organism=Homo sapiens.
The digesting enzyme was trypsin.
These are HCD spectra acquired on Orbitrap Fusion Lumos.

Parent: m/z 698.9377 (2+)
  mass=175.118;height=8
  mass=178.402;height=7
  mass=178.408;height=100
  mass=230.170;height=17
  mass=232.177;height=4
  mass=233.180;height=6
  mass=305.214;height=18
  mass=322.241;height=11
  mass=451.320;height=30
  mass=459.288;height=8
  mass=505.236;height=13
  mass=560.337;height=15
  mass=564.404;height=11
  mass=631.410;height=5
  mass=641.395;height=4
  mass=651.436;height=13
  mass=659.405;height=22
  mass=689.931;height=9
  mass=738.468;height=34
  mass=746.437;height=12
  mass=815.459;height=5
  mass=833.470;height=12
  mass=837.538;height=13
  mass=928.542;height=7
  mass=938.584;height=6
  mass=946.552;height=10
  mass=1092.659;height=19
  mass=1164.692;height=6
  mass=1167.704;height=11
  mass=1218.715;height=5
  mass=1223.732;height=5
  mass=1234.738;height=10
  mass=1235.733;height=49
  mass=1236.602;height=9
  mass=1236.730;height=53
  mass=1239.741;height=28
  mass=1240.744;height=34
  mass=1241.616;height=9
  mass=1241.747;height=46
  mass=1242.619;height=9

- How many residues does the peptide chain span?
  8 residues in total.

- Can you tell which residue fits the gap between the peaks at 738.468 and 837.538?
  The gap equals 99.070 and corresponds to valine (V), which has a residue mass of 99.068.

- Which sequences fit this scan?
  [TMTpro]-PGTVSSLK[TMTpro]
Conf.: 0.99
Not ruled out: -

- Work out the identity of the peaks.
  738.468 (y4), 451.320 (y1), 659.405 (b4), 305.214 (tag ion), 560.337 (b3), 651.436 (y3), 837.538 (y5), 746.437 (b5), 833.470 (b6), 564.404 (y2), 946.552 (b7), 689.931 (parent-H2O(2+)), 459.288 (b2), 928.542 (b7-H2O), 938.584 (y6), 631.410 (a4), 815.459 (b6-H2O), 641.395 (b4-H2O)

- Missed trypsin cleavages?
  Zero missed sites.

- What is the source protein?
  Protein DEK (DEK, P35659), residues 117 to 124.

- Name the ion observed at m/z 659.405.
  m/z 659.405 is labelled b4, which refers to the first 4 residues (PGTV), charge 1+.